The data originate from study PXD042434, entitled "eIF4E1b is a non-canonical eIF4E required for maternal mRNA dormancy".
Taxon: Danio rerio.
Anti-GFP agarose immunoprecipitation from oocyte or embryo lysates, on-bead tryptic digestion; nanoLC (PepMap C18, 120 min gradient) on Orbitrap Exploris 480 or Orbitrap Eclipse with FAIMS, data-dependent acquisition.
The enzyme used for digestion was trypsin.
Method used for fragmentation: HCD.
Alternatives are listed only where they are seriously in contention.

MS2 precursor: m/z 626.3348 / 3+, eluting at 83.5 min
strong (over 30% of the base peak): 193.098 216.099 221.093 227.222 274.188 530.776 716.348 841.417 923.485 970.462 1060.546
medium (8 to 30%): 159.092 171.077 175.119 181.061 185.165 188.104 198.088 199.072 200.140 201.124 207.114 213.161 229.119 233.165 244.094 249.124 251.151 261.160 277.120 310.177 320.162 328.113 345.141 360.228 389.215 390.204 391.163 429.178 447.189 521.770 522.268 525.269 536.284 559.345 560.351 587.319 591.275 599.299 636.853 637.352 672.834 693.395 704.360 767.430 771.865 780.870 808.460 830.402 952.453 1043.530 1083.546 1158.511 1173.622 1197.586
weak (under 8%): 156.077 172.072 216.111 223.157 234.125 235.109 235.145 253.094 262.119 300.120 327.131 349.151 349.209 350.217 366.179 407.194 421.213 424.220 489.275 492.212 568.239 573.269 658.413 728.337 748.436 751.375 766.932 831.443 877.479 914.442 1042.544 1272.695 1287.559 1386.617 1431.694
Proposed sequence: TNEFIVIHN[+0.9840]GIITNYK
Chance of being right: 99%
Other contenders: -
Calculated monoisotopic mass: 1875.9731 Da | Mass error: +5.1 ppm | Backbone bonds with an ion: 11 of 15 | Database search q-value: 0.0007 | Observed mass: 1875.983 Da | Order not fixed by the main ion series: T1-N2, G10-I12, Y15-K16
Peak identities:
m/z 188.104: a2
m/z 198.088: b2-H2O
m/z 199.072: b2-NH3
m/z 216.099: b2
m/z 310.177: y2
m/z 327.131: b3-H2O
m/z 328.113: b3-NH3
m/z 345.141: b3
m/z 350.217: int. VIH
m/z 360.228: int. FIV
m/z 366.179: int. IHN[+0.9840]
m/z 390.204: int. EFI
m/z 391.163: int. NEF
m/z 407.194: y3-NH3
m/z 424.220: y3
m/z 489.275: int. EFIV
m/z 492.212: b4
m/z 521.770: y9-H2O++
m/z 522.268: y9-NH3++
m/z 525.269: y4
m/z 530.776: y9++
m/z 587.319: y10++
m/z 636.853: y11++
m/z 637.352: y11++ M+1
m/z 693.395: y12++
m/z 704.360: b6
m/z 766.932: y13++
m/z 767.430: y13++ M+1
m/z 808.460: y7
m/z 831.443: y14++
m/z 923.485: y8
m/z 1042.544: y9-H2O
m/z 1060.546: y9
m/z 1173.622: y10
m/z 1272.695: y11